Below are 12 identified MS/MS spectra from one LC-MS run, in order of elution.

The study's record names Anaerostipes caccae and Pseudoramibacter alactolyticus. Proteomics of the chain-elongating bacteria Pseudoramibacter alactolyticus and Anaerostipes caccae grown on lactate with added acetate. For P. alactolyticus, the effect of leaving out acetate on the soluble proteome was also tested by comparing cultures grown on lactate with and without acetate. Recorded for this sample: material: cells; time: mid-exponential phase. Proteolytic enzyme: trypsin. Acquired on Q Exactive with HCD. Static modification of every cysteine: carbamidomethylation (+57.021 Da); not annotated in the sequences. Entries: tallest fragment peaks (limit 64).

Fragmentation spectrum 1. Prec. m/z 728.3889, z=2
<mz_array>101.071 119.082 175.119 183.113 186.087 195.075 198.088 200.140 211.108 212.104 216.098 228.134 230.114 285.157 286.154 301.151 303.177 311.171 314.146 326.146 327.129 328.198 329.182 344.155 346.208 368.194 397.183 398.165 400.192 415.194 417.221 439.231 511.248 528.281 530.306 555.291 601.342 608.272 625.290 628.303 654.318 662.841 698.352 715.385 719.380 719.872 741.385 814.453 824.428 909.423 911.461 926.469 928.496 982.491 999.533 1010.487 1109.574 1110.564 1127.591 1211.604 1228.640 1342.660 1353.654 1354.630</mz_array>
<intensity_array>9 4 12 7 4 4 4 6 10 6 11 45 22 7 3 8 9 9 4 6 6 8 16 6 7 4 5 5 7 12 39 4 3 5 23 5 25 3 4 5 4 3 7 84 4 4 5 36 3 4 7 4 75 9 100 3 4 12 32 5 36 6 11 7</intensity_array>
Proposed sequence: INTQANVNAINQR (99%)
Peak labels:
y9 999.533
y6 715.385
y8 928.496
b2 228.134
y3 417.221
y7 814.453
y11 1228.640
y10 1127.591
y5 601.342
y4 530.306
internal-TQ 230.114
b3 329.182
y1 175.119
y10-NH3 1110.564
internal-NTQA 415.194
internal-NT 216.098
b2-NH3 211.108
y2 303.177
immonium Q 101.071
b3-H2O 311.171
internal-TQA 301.151
y3-NH3 400.192
y6-NH3 698.352
y8-NH3 911.461
internal-ANV 285.157
a2 200.140
internal-NTQ-H2O 326.146
internal-NTQ 344.155
internal-TQ-H2O 212.104
b5 528.281
y11-NH3 1211.604
b7 741.385
precursor-H2O++ 719.380
b4-H2O 439.231
internal-QAN 314.146
b9 926.469
internal-AN 186.087
internal-NT-H2O 198.088
precursor-NH3++ 719.872
b6-NH3 625.290
y2-NH3 286.154
y12-H2O++ 662.841
b5-NH3 511.248

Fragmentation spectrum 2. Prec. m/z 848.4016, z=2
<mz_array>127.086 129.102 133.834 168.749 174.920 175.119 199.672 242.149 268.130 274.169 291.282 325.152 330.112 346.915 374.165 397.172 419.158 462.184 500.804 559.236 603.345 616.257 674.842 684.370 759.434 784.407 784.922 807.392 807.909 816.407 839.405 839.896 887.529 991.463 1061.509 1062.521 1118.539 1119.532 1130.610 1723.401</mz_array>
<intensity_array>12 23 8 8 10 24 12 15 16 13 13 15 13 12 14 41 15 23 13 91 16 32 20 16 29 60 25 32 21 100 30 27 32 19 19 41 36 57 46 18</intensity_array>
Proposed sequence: EAM(ox)AM(ox)GADKGVLVTDR (90%)
Peak labels:
precursor-CH4SO++ 816.407
y11 1130.610
y8 887.529
precursor-H2O++ 839.405
y7 759.434
precursor-NH3++ 839.896
y1 175.119
y13++ 674.842
y5 603.345
b4 419.158
y3-NH3 374.165
b3-H2O 330.112

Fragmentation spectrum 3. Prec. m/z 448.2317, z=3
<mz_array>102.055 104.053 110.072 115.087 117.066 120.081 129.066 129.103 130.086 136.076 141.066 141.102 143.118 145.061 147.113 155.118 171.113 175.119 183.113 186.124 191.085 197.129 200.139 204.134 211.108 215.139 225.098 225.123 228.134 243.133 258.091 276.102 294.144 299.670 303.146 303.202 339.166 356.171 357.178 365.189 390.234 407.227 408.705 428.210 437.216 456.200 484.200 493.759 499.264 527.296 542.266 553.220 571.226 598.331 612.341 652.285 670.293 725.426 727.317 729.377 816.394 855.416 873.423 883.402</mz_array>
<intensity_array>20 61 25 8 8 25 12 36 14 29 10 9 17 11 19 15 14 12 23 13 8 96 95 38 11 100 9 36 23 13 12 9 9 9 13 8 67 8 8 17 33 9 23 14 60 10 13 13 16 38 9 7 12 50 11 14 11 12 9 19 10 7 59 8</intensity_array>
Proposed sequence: ELNIGSMAHSVGK (99%)
Peak labels:
a2 215.139
internal-LN-CO 200.139
b3-H2O 339.166
immonium M 104.053
y9++ 437.216
y9 873.423
y6 598.331
y5 527.296
y2 204.134
y1-H2O 129.103
b2-H2O 225.123
y4 390.234
immonium H 110.072
internal-LN 228.134
y8++ 408.705
a1 102.055
y1 147.113
y7 729.377
internal-IG-CO 143.118
y7++ 365.189
y1-NH3 130.086
y9-H2O++ 428.210
internal-IG 171.113
y2-H2O 186.124
y10++ 493.759
b2 243.133
internal-GSM-H2O 258.091
internal-GS 145.061
b8 816.394
y11-NH3++ 542.266
internal-HS 225.098
internal-GSM 276.102
y6++ 299.670
y3 303.202
b3 357.178
internal-GS-CO 117.066
y9-H2O 855.416

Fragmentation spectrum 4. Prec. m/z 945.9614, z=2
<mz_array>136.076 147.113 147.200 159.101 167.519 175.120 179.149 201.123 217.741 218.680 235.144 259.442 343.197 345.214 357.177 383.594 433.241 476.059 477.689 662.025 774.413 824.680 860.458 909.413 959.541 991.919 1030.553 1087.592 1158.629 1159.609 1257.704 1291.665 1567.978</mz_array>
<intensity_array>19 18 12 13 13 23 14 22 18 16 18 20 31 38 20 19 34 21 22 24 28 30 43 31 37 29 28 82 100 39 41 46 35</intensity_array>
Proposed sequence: AGDADGM(ox)VAGAVNSSANVLR (90%)
Peak labels:
y12 1158.629
y11 1087.592
y8 860.458
y13 1257.704
y9 959.541
y10 1030.553
y1 175.120

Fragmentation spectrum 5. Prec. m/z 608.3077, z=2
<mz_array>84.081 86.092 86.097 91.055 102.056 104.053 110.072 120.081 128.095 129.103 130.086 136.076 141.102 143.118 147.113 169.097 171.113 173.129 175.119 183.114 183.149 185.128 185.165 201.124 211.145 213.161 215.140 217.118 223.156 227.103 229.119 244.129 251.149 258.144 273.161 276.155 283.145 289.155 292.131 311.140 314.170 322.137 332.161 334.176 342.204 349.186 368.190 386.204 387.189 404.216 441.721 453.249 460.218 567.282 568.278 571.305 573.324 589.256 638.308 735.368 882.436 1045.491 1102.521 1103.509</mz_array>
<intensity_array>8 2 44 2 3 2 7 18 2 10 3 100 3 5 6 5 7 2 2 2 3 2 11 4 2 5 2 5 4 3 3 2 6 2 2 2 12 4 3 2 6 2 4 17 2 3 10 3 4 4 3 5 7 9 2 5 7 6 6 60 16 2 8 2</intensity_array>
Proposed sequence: LGYFPAYQEK (99%)
Peak labels:
immonium Y 136.076
y6 735.368
immonium L/I 86.097
immonium F 120.081
b3 334.176
y7 882.436
internal-YF-CO 283.145
y6++ 368.190
y1-H2O 129.103
y4 567.282
y9 1102.521
immonium K-NH3 84.081
b2 171.113
internal-PAYQ 460.218
y1 147.113
y5 638.308
a2 143.118
internal-PA 169.097
y3 404.216
internal-PAY 332.161
y3-NH3 387.189
y7++ 441.721
internal-PA-CO 141.102
internal-YQ 292.131
y3-H2O 386.204
y1-NH3 130.086
immonium E 102.056
y2-H2O 258.144
y2 276.155
internal-YF 311.140
y8 1045.491

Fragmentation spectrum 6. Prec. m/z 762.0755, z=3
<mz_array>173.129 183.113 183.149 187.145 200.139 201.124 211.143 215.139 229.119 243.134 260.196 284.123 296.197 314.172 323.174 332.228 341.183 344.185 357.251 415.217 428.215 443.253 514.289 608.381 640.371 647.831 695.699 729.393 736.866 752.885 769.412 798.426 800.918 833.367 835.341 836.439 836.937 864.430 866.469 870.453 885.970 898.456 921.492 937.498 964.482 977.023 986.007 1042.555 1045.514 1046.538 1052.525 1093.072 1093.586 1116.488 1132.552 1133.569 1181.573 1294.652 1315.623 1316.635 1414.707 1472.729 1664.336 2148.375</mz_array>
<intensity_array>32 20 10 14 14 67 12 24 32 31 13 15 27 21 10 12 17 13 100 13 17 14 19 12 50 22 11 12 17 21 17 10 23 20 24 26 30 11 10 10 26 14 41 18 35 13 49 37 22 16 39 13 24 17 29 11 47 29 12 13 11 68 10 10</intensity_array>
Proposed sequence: VTLEAVAKPDKSFEEPADPLK (99%)
Peak labels:
y3 357.251
y13 1472.729
b2 201.124
y6 640.371
y18++ 986.007
y17++ 921.492
y19++ 1042.555
b18++ 964.482
a2 173.129
internal-LE 243.134
y15++ M+1 836.937
y10 1132.552
b3-H2O 296.197
y16++ 885.970
y15++ 836.439
internal-TL 215.139
y14++ 800.918
y9 1045.514
internal-LEA 314.172
b2-H2O 183.113
b5 514.289
y13++ 736.866
y7 769.412
internal-KPD 341.183
internal-PDKS 428.215
internal-PAD 284.123
b4 443.253
internal-AK 200.139
internal-TL-CO 187.145
y8 898.456
y20++ 1093.072
internal-TLEA 415.217
y2 260.196
internal-TLE 344.185
internal-PL 211.143
internal-PL-CO 183.149
Likely also present: EVIEDAEEYLGKK (2+), giving b2 229.119, y3 332.228, y5 608.381, y7 866.469, y8 937.498, y9 1052.525, y10 1181.573, y11 1294.652

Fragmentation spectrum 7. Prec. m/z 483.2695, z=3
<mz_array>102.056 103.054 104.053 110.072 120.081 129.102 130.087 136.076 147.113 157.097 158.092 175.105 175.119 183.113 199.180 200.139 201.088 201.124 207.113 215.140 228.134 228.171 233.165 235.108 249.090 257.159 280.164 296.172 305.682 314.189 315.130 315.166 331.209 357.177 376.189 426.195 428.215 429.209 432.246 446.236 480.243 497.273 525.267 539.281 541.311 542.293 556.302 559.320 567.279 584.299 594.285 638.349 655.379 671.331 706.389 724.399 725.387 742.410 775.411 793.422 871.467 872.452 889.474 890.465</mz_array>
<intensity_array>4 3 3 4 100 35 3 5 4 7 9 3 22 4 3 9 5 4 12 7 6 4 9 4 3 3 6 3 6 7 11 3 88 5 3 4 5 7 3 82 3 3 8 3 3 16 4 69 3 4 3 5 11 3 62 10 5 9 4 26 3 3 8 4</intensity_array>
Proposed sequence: VKAENLSFLDGVR (90%) or KVAENLSFLDGVR (5%)
Peak labels (first sequence):
immonium F 120.081
y3 331.209
y4 446.236
y5 559.320
y6 706.389
internal-GV-CO 129.102
y7 793.422
y1 175.119
b5 542.293
internal-SF-CO 207.113
b6 655.379
internal-AEN 315.130
b7-H2O 724.399
b7 742.410
internal-KA 200.139
y1-NH3 158.092
b5-NH3 525.267
b8 889.474
y4-NH3 429.209
internal-GV 157.097
y5++ 280.164
internal-NL 228.134
internal-ENL 357.177
b7-NH3 725.387
b6-NH3 638.349
internal-AENL 428.215
internal-AE 201.088
internal-SF 235.108
b2 228.171
internal-LS 201.124
immonium E 102.056
internal-LS-H2O 183.113
y7-H2O 775.411
internal-NLS 315.166
b8-H2O 871.467
b8-NH3 872.452
y5-H2O 541.311
y2-NH3 257.159
internal-FLD 376.189

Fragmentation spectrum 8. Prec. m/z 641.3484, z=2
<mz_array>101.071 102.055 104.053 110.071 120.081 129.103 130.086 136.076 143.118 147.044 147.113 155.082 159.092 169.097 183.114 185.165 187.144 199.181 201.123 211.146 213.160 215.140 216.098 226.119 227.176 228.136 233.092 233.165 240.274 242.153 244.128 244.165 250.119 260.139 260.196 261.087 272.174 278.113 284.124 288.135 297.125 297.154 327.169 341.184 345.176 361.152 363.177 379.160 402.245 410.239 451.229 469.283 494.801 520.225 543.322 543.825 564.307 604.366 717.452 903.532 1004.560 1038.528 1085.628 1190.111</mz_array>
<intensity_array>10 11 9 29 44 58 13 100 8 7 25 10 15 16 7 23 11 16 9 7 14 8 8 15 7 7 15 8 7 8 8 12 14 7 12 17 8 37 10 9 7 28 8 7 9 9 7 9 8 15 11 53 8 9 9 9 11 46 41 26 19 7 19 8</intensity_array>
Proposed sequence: YNTWLGSTVIK (99%)
Peak labels:
immonium Y 136.076
y1-H2O 129.103
y6 604.366
y7 717.452
b2 278.113
y8 903.532
y1 147.113
b2-NH3 261.087
immonium W 159.092
a2 250.119
y1-NH3 130.086
y2 260.196
b3-H2O 361.152
b3 379.160
internal-GSTV 345.176

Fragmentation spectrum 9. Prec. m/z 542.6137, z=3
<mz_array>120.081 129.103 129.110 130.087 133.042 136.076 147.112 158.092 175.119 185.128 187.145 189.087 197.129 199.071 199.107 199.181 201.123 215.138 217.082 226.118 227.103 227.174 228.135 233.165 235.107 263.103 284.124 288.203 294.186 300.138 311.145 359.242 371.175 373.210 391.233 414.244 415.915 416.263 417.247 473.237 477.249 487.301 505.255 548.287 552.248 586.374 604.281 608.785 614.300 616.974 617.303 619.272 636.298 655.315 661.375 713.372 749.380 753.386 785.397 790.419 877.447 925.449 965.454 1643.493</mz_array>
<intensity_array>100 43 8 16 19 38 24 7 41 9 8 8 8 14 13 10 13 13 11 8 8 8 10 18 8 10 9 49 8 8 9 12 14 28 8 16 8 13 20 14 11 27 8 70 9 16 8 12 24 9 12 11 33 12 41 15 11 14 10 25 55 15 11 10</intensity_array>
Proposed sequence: KNTEYISELMEIR (99%)
Peak labels:
y4 548.287
y7 877.447
y2 288.203
y1 175.119
y5 661.375
immonium Y 136.076
b5 636.298
y6 790.419
y3 417.247
b4 473.237
b6 749.380
b5-NH3 619.272
b8 965.454
b2-NH3 226.118
y1-NH3 158.092

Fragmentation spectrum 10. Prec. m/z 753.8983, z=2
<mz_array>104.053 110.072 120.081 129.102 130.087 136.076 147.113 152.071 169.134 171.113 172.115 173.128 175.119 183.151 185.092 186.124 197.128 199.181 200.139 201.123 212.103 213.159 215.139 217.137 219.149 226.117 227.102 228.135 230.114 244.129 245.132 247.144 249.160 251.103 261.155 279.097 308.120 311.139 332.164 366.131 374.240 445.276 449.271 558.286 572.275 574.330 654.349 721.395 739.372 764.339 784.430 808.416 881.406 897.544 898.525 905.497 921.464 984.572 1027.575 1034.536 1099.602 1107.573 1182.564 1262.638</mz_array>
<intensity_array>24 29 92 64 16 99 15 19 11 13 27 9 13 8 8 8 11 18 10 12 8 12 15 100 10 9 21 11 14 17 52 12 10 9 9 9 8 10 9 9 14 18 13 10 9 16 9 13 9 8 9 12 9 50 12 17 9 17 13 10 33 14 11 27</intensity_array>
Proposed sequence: MLYDSPELIAGAVK (99%)
Peak labels:
a2 217.137
immonium Y 136.076
y1-H2O 129.102
b2 245.132
y9 897.544
y11 1099.602
immonium M 104.053
y5 445.276
y10 984.572
y1-NH3 130.087
y1 147.113
y4 374.240
y9++ 449.271
internal-GAV 228.135
internal-YDS 366.131

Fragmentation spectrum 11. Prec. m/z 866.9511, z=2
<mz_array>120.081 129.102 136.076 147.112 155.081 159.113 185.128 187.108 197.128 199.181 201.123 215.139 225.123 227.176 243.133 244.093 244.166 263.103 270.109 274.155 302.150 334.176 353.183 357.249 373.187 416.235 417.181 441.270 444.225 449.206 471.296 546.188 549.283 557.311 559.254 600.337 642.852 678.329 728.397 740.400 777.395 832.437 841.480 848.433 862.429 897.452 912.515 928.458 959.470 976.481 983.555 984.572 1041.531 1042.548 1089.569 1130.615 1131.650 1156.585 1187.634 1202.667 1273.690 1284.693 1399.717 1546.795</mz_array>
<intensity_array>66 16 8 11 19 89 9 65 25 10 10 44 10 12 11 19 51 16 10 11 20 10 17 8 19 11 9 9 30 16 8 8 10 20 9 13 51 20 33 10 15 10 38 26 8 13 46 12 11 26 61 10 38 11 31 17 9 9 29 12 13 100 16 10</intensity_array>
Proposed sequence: SVFDPGFAAIQENLPK (99%)
Peak labels:
y12 1284.693
a2 159.113
immonium F 120.081
b2 187.108
y9 983.555
y2 244.166
y12++ 642.852
y8 912.515
y7 841.480
y6 728.397
internal-PGFAA 444.225
y11 1187.634
internal-PGF 302.150
y10-NH3++ 557.311
internal-PGFA 373.187
internal-EN 244.093
internal-PG 155.081
y10 1130.615
b4 449.206
y1-H2O 129.102
internal-FD 263.103
y13 1399.717
y5 600.337
y1 147.112
y14 1546.795
b3 334.176
internal-DPG 270.109
internal-AI 185.128
y3 357.249
y4 471.296

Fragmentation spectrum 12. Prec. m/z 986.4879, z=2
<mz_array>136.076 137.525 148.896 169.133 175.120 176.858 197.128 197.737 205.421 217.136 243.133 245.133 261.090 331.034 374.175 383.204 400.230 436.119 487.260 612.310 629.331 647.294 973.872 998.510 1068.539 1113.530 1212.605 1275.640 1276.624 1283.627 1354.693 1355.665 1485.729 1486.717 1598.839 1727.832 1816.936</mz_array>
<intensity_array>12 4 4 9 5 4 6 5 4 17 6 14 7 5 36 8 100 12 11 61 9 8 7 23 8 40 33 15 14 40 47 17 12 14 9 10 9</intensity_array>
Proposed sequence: IMELMAAVDSWIPDPQR (99%)
Peak labels:
y3 400.230
y5 612.310
y12 1354.693
y11 1283.627
y9 1113.530
b3 374.175
y10 1212.605
y8 998.510
a2 217.136
b2 245.133
y13 1485.729
b4 487.260
y15 1727.832
y3-NH3 383.204
internal-ME 261.090
internal-EL 243.133
y1 175.120